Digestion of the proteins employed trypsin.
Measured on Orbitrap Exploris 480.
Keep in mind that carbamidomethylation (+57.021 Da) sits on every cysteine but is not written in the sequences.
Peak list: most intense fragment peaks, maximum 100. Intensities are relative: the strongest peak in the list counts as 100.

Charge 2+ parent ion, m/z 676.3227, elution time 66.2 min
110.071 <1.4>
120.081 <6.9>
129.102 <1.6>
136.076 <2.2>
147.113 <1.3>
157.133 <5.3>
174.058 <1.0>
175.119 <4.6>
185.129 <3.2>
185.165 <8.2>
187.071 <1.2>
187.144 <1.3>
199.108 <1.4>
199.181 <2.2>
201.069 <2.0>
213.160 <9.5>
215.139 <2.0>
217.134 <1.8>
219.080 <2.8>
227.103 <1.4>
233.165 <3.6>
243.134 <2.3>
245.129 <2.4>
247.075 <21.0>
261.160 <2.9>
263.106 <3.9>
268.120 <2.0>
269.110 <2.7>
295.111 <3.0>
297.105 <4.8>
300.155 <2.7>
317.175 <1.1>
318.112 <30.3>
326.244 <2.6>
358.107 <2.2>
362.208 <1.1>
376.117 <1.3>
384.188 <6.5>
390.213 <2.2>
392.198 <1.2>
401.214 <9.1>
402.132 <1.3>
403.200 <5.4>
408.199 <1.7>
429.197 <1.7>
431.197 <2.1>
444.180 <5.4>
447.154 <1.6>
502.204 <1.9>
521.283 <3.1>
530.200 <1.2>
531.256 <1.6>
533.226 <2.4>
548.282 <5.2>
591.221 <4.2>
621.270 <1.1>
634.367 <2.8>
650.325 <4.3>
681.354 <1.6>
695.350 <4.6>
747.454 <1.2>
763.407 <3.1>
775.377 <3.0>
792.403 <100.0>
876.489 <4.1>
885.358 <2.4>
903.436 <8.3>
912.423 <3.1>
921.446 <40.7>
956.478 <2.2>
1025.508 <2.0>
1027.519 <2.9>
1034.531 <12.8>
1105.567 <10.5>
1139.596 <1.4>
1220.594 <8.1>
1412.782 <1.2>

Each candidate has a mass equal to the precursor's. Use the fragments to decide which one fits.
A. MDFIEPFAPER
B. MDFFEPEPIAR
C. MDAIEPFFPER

Answer: C

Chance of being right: 99%
Peaks accounted for: 792.403 -> y6; 921.446 -> y7; 318.112 -> b3; 247.075 -> b2; 1034.531 -> y8; 1105.567 -> y9; 401.214 -> y3; 903.436 -> y7-H2O; 1220.594 -> y10; 120.081 -> imm F; 384.188 -> y3-NH3; 403.200 -> a4; 157.133 -> internal-AI-CO; 548.282 -> y4; 695.350 -> y5; 175.119 -> y1; 185.129 -> internal-AI; 775.377 -> y6-NH3; 219.080 -> a2; 300.155 -> internal-DAI; 245.129 -> internal-PF; 243.134 -> internal-IE; 431.197 -> b4; 215.139 -> internal-IE-CO; 217.134 -> internal-PF-CO; 429.197 -> internal-DAIE; 531.256 -> y4-NH3; 199.108 -> internal-EP-CO; 227.103 -> internal-EP; 187.071 -> internal-DA; 392.198 -> internal-PFF